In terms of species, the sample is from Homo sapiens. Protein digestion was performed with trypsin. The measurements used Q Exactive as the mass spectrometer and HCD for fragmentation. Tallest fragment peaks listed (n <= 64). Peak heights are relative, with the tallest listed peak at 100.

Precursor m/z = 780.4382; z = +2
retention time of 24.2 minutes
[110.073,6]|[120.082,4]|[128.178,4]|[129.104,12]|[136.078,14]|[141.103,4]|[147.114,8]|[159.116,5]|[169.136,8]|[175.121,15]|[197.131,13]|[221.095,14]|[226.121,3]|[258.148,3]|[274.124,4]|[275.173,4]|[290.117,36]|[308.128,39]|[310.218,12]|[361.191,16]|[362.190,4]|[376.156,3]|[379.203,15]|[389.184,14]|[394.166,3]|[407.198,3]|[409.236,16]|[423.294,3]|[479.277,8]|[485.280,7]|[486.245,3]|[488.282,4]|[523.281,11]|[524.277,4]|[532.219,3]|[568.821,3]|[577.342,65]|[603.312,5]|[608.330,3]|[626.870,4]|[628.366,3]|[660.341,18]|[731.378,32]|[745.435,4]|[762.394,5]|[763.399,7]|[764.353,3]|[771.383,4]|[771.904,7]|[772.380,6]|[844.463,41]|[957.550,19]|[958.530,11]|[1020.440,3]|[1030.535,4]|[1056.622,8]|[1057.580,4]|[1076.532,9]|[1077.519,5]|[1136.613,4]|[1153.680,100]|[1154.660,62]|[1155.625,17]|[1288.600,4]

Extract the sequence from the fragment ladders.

Precursor record: m/z 780.4382 | charge 2+ | neutral mass 1558.862 Da.

Beginning at water plus a proton (19.018), read the y ions from the C-terminus:
y1 175.121: +156.103 = R
y3 409.236: +234.115 = perhaps A + Y, or F + S, or H + P (order unknown)
y4 523.281: +114.045 = N
y5 660.341: +137.060 = H
y6 731.378: +71.037 = A
y7 844.463: +113.085 = L/I
y8 957.550: +113.087 = L/I
y9 1056.622: +99.072 = V
y10 1153.680: +97.058 = P
MH+ exceeds the last y ion by 406.19, corresponding to an unassigned stretch

The b ladder begins at 1.007 (a proton) and is read from the N-terminus:
b2 221.095: +220.088 = perhaps G + Y (order unknown)
b3 308.128: +87.033 = S
b4 407.198: +99.070 = V

The steps fix [gap 220.088]SVPVLLAHN[gap 234.115]R, where a mass stands for residues that they leave open. Leu and Ile weigh the same, so both are written L.

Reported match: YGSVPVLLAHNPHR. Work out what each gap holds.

220.088 Da is YG, whose residues add up to 220.085.
234.115 Da is PH, whose residues add up to 234.112.
Total: 1558.837 Da calculated, 1558.862 Da from the precursor.

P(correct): 99%
Ions assigned:
mz,ion
110.073,immonium H
136.078,immonium Y
169.136,int VP-CO
175.121,y1
197.131,int VP
221.095,b2
290.117,b3-H2O
308.128,b3
310.218,int PVL
379.203,a4
389.184,b4-H2O
407.198,b4
409.236,y3
479.277,y8(2+)
486.245,b5-H2O
523.281,y4
577.342,y10(2+)
626.870,y11(2+)
660.341,y5
731.378,y6
844.463,y7
957.550,y8
1056.622,y9
1153.680,y10